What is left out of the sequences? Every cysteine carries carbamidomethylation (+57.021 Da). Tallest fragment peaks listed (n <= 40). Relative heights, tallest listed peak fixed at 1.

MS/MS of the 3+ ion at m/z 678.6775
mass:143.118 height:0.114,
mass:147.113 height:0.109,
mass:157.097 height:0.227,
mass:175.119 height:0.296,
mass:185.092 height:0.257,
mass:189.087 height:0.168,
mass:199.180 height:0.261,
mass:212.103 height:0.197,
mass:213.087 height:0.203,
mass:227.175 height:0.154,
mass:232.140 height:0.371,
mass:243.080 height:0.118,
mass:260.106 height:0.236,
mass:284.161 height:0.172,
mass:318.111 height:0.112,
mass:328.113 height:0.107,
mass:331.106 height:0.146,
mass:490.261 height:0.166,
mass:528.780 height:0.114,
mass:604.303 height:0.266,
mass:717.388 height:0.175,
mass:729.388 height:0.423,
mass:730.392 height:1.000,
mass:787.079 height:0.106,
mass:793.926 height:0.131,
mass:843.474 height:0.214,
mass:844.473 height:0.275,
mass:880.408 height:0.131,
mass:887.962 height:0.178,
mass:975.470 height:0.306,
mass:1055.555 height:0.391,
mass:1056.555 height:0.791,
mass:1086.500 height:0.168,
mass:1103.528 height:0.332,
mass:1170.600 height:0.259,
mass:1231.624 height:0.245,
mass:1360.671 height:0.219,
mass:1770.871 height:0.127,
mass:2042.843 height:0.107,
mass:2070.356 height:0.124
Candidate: VCSTLLEKQEELNSLDR 99%
Modifications: only the fixed ones | Molecular formula: C84H144N24O32S | Matched intensity: 29% | Backbone bonds with an ion: 10 of 16 | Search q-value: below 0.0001 | Source protein: Triokinase/FMN cyclase (tkfc, A0A8P4K830) | Observed mass: 2033.011 Da
Fragment annotation: 175.119 (y1+) | 260.106 (b2+) | 490.261 (y4+) | 604.303 (y5+) | 717.388 (y6+) | 793.926 (y13++) | 887.962 (y15++) | 975.470 (y8+) | 1086.500 (y9-NH3+) | 1103.528 (y9+) | 1231.624 (y10+) | 1360.671 (y11+)

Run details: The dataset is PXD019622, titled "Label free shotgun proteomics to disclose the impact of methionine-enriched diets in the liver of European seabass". Sample origin: Dicentrarchus labrax. Recorded for this sample: material: liver; time: 85 days of feeding. Peptides were generated by digestion with trypsin. The instrument used was Q Exactive.